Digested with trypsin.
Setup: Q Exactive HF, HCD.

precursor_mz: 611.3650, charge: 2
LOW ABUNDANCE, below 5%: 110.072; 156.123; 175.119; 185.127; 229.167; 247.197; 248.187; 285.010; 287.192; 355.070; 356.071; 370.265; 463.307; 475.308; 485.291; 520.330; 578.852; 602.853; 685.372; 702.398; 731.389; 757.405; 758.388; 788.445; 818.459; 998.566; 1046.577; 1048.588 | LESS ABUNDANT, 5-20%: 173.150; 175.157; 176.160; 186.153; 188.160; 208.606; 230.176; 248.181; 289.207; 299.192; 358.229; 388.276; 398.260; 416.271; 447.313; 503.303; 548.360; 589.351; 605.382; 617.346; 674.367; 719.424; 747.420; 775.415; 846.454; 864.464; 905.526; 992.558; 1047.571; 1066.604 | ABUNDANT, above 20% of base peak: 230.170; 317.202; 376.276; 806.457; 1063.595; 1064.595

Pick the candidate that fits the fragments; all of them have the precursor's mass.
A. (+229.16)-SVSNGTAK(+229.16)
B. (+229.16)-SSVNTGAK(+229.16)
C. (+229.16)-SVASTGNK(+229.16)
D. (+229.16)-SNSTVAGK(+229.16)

Answer: A ((+229.16)-SVSNGTAK(+229.16)). Matching b and y ions: 14 for A, 10 for B, 6 for C and 4 for D.

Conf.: confident
Marked peaks: 230.170 -> whole tag, 317.202 -> b1, 376.276 -> y1, 806.457 -> y6, 416.271 -> b2, 289.207 -> a1, 447.313 -> y2, 388.276 -> a2, 775.415 -> b6, 605.382 -> y4, 503.303 -> b3, 674.367 -> b5, 617.346 -> b4, 747.420 -> a6, 719.424 -> y5, 905.526 -> y7, 846.454 -> b7, 548.360 -> y3, 589.351 -> a4, 398.260 -> b2-H2O, 475.308 -> a3, 602.853 -> precursor-NH3++, 818.459 -> a7, 485.291 -> b3-H2O, 702.398 -> y5-NH3, 757.405 -> b6-H2O, 788.445 -> y6-H2O, 758.388 -> b6-NH3